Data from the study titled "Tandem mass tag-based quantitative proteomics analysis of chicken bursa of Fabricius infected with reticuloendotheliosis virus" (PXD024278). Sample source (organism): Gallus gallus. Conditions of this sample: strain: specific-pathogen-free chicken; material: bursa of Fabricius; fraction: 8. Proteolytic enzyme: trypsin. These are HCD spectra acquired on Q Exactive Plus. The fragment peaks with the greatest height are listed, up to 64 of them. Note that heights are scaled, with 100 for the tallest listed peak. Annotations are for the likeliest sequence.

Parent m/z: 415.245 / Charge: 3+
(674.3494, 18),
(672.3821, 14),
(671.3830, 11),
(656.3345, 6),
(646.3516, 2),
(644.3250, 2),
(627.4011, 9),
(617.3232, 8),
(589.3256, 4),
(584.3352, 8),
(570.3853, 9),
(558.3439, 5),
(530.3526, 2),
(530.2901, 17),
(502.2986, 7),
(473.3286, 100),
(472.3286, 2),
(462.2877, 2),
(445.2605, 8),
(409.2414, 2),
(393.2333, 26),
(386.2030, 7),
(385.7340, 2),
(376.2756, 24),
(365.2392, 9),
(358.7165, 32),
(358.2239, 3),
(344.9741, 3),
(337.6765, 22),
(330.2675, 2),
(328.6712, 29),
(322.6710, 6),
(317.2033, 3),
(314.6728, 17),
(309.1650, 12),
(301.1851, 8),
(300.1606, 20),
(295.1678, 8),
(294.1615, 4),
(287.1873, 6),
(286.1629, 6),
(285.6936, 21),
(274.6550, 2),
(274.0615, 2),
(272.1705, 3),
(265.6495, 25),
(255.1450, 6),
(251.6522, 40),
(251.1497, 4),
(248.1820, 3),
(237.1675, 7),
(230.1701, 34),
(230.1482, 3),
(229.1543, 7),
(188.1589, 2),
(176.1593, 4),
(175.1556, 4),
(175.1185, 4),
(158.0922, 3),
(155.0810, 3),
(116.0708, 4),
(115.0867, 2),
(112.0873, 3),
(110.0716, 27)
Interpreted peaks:
m/z 110.0716: imm. H
m/z 155.0810: int(GP)
m/z 230.1701: intact tag
m/z 237.1675: y2++
m/z 265.6495: b2++
m/z 285.6936: y3++
m/z 300.1606: b3-H2O++
m/z 309.1650: b3++
m/z 328.6712: b4-H2O++
m/z 337.6765: b4++
m/z 365.2392: a1+
m/z 376.2756: y1+
m/z 386.2030: b5++
m/z 393.2333: b1+
m/z 409.2414: parent-H2O+++
m/z 473.3286: y2+
m/z 502.2986: a2+
m/z 530.2901: b2+
m/z 570.3853: y3+
m/z 589.3256: a3+
m/z 617.3232: b3+
m/z 627.4011: y4+
m/z 646.3516: a4+
m/z 656.3345: b4-H2O+
m/z 674.3494: b4+
First choice: [TMT6plex]-YHSGPPK[TMT6plex]
Est. probability: 99%
Modifications: a TMT 6/10/11-plex tag on the N-terminus and a TMT 6/10/11-plex tag on K7
Formula: C52[13C]8H92N12[15N]2O14
Theoretical neutral mass: 1242.7127 Da
Explained intensity: 64%
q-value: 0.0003
Protein: Xylosyltransferase 1 (XYLT1, A0A8V0Z938)
Protein positions: 809-815
Species: Gallus gallus
Neutral mass: 1242.713 Da